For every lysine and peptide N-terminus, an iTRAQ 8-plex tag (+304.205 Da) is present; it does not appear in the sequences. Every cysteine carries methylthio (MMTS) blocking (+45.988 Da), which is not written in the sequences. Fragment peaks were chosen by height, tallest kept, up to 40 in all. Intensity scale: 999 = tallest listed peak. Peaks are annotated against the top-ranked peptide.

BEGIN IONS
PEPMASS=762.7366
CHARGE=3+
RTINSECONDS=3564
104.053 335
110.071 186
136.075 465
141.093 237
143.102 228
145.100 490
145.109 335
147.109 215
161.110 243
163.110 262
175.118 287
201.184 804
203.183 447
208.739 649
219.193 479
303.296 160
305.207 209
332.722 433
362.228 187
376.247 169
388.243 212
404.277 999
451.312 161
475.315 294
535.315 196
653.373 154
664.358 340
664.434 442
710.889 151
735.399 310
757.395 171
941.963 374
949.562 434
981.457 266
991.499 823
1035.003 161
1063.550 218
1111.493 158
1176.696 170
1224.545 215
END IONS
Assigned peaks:
m/z 175.12: y1
m/z 664.43: y3
m/z 332.72: y3(2+)
m/z 949.56: y6
m/z 1176.70: y8
m/z 653.37: y9(2+)
m/z 710.89: y10(2+)
m/z 941.96: y14(2+)
m/z 404.28: b1
m/z 535.32: b2
m/z 664.36: b3
m/z 735.40: b4
m/z 981.46: b6
m/z 1224.55: b8
m/z 104.05: imm. M
Candidates:
  VMEAMDENLGLDKGR (confidence 99%)
Modifications: only the fixed ones | Elemental formula: C82[13C]14H164N26[15N]2O31S2 | Monoisotopic mass: 2285.1969 Da | Precursor error: -3.9 ppm | Explained intensity: 39% | Backbone bonds with an ion: 11 of 14 | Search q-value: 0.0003 | Observed mass: 2285.188 Da

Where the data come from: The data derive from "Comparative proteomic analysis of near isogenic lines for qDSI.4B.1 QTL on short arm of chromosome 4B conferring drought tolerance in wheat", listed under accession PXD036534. Sample species: Triticum aestivum. Conditions of this sample: strain: near-isogenic line pair qDSI.4B.1-8; material: flag leaf; time: 7 days after anthesis; fraction: 8. Digested with trypsin. MS/MS acquired on Q Exactive HF.